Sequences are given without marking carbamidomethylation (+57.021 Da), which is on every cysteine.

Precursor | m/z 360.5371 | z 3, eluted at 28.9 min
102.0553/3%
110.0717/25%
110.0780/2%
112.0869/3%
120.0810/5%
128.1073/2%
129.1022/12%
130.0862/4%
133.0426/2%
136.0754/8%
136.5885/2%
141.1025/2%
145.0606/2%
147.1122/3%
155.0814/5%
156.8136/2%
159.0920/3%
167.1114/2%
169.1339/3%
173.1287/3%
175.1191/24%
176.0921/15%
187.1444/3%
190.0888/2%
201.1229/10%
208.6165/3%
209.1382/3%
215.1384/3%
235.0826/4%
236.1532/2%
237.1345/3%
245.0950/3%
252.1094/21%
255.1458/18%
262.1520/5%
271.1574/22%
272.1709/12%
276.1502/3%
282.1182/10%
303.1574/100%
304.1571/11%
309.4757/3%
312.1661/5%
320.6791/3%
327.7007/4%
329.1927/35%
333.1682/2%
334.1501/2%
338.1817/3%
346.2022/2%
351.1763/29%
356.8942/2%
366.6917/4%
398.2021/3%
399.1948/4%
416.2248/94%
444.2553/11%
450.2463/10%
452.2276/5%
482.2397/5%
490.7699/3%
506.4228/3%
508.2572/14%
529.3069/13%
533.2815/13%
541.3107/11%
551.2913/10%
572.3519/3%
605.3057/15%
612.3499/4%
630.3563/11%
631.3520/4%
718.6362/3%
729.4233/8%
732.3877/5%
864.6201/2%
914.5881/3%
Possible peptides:
1) VNHVTLSGPR (confident)
Elemental formula: C46H78N16O14; Theoretical neutral mass: 1078.5883 Da; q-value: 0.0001; Residues whose order the peaks leave open: N2-H3
Identified fragments: 110.0717 = Imm-H; 112.0869 = Imm-R-17; 136.5885 = y2^2; 145.0606 = int(SG); 155.0814 = int(GP); 173.1287 = int(VT-28); 175.1191 = y1; 176.0921 = b3^2; 187.1444 = int(TL-28); 201.1229 = int(VT); 208.6165 = y4^2; 209.1382 = int(HV-28); 215.1384 = int(TL); 237.1345 = int(HV); 252.1094 = int(NH); 255.1458 = y2-17; 272.1709 = y2; 276.1502 = b5^2; 312.1661 = y3-17; 329.1927 = y3; 333.1682 = b3-18; 334.1501 = b3-17; 338.1817 = int(HVT); 351.1763 = b3; 399.1948 = y4-17; 416.2248 = y4; 450.2463 = b4; 452.2276 = int(NHVT); 490.7699 = y9^2; 529.3069 = y5; 533.2815 = b5-18; 551.2913 = b5; 612.3499 = y6-18; 630.3563 = y6; 729.4233 = y7

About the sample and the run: The sample was taken from Macaca mulatta. The sample: material: cerebrospinal fluid. The protease used was trypsin. Instrument = Q Exactive; fragmentation = HCD.